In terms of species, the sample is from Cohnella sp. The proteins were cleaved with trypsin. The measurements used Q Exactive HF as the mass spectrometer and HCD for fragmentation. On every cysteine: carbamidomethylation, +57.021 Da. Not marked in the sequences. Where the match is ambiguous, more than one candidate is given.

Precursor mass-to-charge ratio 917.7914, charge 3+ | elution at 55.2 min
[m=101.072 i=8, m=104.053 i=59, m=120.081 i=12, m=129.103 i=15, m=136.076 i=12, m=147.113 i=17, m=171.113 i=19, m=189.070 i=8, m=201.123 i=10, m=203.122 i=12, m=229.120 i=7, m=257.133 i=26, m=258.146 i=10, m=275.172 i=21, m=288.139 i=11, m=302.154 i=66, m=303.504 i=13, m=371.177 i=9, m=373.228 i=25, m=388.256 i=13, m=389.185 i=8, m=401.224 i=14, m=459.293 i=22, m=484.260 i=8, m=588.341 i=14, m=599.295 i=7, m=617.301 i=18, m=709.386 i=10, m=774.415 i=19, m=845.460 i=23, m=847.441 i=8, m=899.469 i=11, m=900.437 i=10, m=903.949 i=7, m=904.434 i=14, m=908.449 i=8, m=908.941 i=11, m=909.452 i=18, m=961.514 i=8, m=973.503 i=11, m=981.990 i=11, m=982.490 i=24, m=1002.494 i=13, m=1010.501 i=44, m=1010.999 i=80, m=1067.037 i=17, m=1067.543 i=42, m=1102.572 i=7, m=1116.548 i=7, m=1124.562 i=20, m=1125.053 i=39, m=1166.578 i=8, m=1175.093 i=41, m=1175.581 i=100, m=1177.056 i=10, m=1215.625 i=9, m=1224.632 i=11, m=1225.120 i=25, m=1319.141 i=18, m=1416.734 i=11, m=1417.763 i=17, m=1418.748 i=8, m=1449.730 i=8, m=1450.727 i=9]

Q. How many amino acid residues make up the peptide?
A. Residues: 25.

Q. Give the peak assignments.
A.
  147.113 y1 +K
  275.172 y2 +Q
  388.256 y3 +L
  459.293 y4 +A
  588.341 y5 +E
  774.415 y6 +W
  845.460 y7 +A
  973.503 y8 +Q
  1215.625 y10 +NQ
  1449.730 y12 +SF
  903.949 y15++ +NDK
  981.990 y17++ +GV
  1010.501 y18++ +G
  1067.037 y19++ +L
  1124.562 y20++ +D
  1175.093 y21++ +T
  1224.632 y22++ +V
  258.146 y2-NH3
  599.295 y10-H2O++
  1166.578 y21-NH3++
  129.103 a2
  101.072 Imm-Q
  104.053 Imm-M
  120.081 Imm-F
  982.490 y17++ M+1
  1010.999 y18++ M+1
  1067.543 y19++ M+1
  1450.727 y12 M+1

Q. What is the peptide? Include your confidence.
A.
- VGM(+15.99)VTDLGGVNDKSFNQQAWEALQK | 99%

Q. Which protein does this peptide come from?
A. BMP family ABC transporter substrate-binding protein (KB449_10020, A0ABT6TEX5, Cohnella hashimotonis), residues 83 to 107.

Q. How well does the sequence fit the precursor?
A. The expected m/z is 917.7851, making the error +6.9 ppm.